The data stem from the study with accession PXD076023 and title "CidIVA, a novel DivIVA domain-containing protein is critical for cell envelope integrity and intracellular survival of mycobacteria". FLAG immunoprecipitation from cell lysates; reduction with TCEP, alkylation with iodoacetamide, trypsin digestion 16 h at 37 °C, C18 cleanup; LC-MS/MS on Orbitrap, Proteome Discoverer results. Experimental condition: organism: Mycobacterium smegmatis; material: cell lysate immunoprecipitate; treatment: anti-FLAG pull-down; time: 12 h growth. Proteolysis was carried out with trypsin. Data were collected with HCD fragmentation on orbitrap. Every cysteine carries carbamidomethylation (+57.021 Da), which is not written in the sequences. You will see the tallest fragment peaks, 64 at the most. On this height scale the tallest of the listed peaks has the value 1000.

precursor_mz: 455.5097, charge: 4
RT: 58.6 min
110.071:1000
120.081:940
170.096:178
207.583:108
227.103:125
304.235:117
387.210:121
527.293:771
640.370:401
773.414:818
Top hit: LRAGELVGLHPEATISR [about even, 60%]
Observed mass: 1818.010 Da
Identified fragments:
- 110.07: H immonium
- 773.41: y7
- 527.29: b5
- 640.37: b6
- 227.10: int PE
- 387.21: y7(2+)